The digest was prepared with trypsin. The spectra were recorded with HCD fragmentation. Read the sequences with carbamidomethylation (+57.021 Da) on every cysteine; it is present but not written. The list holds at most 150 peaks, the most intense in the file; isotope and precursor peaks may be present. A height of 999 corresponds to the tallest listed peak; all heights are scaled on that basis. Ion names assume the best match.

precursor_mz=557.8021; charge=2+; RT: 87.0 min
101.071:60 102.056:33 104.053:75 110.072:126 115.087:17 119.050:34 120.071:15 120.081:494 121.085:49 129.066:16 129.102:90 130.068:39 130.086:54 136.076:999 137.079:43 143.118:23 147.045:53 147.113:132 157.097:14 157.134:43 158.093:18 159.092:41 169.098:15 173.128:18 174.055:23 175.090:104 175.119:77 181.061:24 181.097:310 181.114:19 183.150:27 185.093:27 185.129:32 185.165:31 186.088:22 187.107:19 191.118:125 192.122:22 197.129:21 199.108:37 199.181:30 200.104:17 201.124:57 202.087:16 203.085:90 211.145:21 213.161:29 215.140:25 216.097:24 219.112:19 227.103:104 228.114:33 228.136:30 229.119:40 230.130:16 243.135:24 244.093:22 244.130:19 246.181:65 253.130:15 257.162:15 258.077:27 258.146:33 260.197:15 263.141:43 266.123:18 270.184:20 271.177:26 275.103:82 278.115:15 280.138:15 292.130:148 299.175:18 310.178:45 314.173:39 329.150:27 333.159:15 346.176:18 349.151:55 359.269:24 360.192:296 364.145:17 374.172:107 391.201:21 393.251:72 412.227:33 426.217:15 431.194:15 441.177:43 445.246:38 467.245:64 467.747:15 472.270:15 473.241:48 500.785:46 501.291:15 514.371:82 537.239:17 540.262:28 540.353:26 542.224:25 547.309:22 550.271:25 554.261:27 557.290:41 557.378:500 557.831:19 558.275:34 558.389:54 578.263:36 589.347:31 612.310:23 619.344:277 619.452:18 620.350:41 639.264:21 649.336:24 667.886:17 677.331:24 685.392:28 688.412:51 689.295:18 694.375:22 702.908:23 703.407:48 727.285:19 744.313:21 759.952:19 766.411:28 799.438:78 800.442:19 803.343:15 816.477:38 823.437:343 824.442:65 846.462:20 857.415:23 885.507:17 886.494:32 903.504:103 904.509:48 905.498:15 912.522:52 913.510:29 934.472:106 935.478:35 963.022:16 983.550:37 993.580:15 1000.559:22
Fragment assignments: 147.113 = y1 +K; 246.181 = y2 +V; 359.269 = y3 +L; 685.392 = y5 +YY; 799.438 = y6 +N; 912.522 = y7 +I; 983.550 = y8 +A; 203.085 = b2 +MA; 129.102 = y1-18; 130.086 = y1-17; 175.090 = a2; 391.201 = int. INY; 441.177 = int. NYY; 554.261 = int. INYY; 104.053 = imm M; 136.076 = imm Y; 137.079 = imm Y+i; 800.442 = y6+i
Candidate sequences: {"MAINYYLVK": "highly likely, 90%"}
PTMs: none
Molecular formula: C53H83N11O13S
Theoretical neutral mass: 1113.5893 Da
Matched intensity: 23%
Bond coverage: 7 of 8
Peptide ends: one end was not made by the enzyme
Residues the ladder does not order: none